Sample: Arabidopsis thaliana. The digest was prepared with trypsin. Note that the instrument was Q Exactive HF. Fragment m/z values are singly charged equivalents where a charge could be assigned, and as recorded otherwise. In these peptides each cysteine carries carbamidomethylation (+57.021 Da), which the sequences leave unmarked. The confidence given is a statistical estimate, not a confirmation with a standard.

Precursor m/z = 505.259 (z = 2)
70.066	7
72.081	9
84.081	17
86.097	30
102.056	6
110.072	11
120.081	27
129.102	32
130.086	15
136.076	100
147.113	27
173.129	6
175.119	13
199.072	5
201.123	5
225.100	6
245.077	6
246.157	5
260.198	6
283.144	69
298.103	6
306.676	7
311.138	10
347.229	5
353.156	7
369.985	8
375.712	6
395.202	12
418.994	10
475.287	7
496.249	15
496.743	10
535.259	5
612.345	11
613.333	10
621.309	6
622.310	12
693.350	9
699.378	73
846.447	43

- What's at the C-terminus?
  Lysine, i.e. K.

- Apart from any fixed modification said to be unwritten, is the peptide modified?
  Negative.

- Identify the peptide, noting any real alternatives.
  YFSHQSLK, probability 0.99

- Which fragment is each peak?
  147.113: y1
260.198: y2
347.229: y3
475.287: y4
612.345: y5
306.676: y5++
699.378: y6
846.447: y7
311.138: b2
129.102: y1-H2O
130.086: y1-NH3
283.144: a2
496.249: precursor-H2O++
496.743: precursor-NH3++
173.129: internal-SL-CO
201.123: internal-SL
225.100: internal-SH
353.156: internal-SHQ
84.081: immonium K-NH3
86.097: immonium L/I
110.072: immonium H
120.081: immonium F
136.076: immonium Y

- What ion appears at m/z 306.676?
  m/z 306.676: y5++, the last 5 residues (HQSLK), charge 2+.